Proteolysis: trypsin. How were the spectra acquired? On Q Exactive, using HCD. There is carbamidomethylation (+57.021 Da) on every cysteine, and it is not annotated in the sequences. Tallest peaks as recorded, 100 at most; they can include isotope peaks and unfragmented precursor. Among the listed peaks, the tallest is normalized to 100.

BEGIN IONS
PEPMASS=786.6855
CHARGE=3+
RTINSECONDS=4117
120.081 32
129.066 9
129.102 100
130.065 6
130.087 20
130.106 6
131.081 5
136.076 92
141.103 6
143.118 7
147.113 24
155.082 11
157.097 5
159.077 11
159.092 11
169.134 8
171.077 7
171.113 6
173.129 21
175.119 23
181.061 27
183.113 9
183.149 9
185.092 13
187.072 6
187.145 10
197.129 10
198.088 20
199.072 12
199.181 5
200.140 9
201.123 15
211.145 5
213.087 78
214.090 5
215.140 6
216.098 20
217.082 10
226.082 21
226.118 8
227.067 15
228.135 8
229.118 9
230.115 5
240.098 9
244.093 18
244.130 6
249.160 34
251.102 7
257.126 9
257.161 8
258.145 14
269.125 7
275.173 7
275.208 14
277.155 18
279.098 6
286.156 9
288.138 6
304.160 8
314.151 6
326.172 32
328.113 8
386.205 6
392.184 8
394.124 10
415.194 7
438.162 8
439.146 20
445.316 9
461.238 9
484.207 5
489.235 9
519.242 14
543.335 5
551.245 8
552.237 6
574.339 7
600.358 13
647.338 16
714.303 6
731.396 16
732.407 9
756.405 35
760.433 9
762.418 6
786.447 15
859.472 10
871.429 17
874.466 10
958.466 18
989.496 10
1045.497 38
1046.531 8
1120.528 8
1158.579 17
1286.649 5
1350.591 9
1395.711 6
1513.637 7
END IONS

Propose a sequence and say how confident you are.
* QDPDLYLYDDMDNLKDEQK | firm

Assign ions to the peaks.
147.11 y1; 275.17 y2; 519.24 y4; 647.34 y5; 760.43 y6; 874.47 y7; 989.50 y8; 1120.53 y9; 1350.59 y11; 1513.64 y12; 244.09 b2; 129.10 y1-H2O; 130.09 y1-NH3; 257.16 y2-H2O; 258.15 y2-NH3; 386.21 y3-H2O; 226.08 b2-H2O; 227.07 b2-NH3; 438.16 b4-H2O; 439.15 b4-NH3; 551.25 b5-H2O; 552.24 b5-NH3; 714.30 b6-H2O; 216.10 a2; 326.17 int PDL; 328.11 int DPD; 392.18 int DLY; 394.12 int YDD; 489.24 int PDLY; 136.08 Y immonium; 130.11 y1-H2O 13C

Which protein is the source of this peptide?
Uncharacterized protein (TDE_2150, Q73KR7), residues 13 to 31.

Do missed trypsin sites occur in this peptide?
Number missed: 1, directly after K15.

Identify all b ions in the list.
b2.

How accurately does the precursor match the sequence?
theoretical_mz=786.6863; error=-1.0 ppm.